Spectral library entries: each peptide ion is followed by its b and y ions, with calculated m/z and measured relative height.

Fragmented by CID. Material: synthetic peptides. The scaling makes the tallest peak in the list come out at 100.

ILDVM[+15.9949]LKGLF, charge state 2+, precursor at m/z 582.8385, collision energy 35
166.086	10	y1
227.175	23	b2
279.170	3	y2
336.192	13	y3
342.202	26	b3
412.241	6	y7^2
415.246	3	b7^2
441.271	13	b4
443.757	6	b8^2
464.287	16	y4
469.754	23	y8^2
500.299	52	b9^2
526.296	32	y9^2
577.371	3	y5
588.306	6	b5
701.390	13	b6
724.406	29	y6
823.475	16	y7
829.485	23	b7
886.507	35	b8
938.502	77	y8
999.591	100	b9
1051.586	6	y9

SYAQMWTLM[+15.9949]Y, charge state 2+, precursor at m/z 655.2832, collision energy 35
251.103	3	b2
322.140	2	b3
329.117	13	y2
442.201	11	y3
450.198	5	b4
543.248	100	y4
581.239	24	b5
729.328	26	y5
767.318	84	b6
860.368	11	y6
868.366	5	b7
981.450	2	b8
988.427	3	y7
1059.464	2	y8
1128.485	13	b9

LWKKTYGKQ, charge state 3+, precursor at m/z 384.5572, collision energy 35
147.076	17	y1
166.600	2	y3^2
248.132	5	y4^2
275.171	4	y2
278.684	12	b4^2
298.656	10	y5^2
300.171	23	b2
329.208	10	b5^2
332.193	15	y3
362.703	35	y6^2
410.739	6	b6^2
426.751	100	y7^2
428.266	13	b3
439.250	5	b7^2
495.256	26	y4
503.298	67	b8^2
519.790	80	y8^2
556.361	14	b4
596.304	10	y5
724.399	8	y6

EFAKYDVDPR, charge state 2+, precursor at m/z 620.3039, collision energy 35
272.172	56	y2
277.118	23	b2
301.151	5	y5^2
320.160	19	b5^2
348.155	38	b3
377.674	2	b6^2
382.682	24	y6^2
387.199	6	y3
427.208	3	b7^2
446.730	32	y7^2
476.250	3	b4
482.248	100	y8^2
484.722	6	b8^2
486.267	5	y4
533.248	7	b9^2
555.783	69	y9^2
601.294	9	y5
639.314	2	b5
754.341	2	b6
764.357	3	y6
853.409	1	b7
892.452	92	y7
963.489	64	y8
1065.489	9	b9
1110.558	15	y9

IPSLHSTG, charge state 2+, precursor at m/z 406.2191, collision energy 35
177.087	2	y2
201.093	2	y4^2
211.144	6	b2
264.119	3	y3
301.151	10	y6^2
318.179	1	b6^2
349.677	100	y7^2
368.703	11	b7^2
401.178	2	y4
514.262	2	y5
548.319	8	b5
601.294	19	y6
635.351	2	b6
698.347	34	y7

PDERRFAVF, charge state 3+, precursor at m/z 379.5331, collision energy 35
166.086	19	y1
213.087	4	b2
398.235	2	y6^2
436.722	26	b7^2
486.257	100	b8^2
520.270	22	y8^2

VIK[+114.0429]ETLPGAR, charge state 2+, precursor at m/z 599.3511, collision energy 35
213.160	2	b2
303.178	2	y3
372.206	6	y7^2
400.230	74	y4
455.298	23	b3
493.275	100	y8^2
513.314	14	y5
549.817	13	y9^2
584.340	9	b4
614.362	23	y6
685.388	5	b5
743.405	44	y7
798.472	41	b6
895.525	1	b7
985.543	14	y8
1023.583	3	b9

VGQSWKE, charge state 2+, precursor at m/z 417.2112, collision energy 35
148.060	27	y1
157.097	21	b2
276.155	24	y2
285.156	33	b3
339.166	96	y5^2
343.685	6	b6^2
372.188	14	b4
462.235	27	y3
549.267	100	y4
558.267	17	b5
677.325	37	y5
686.362	46	b6
734.347	57	y6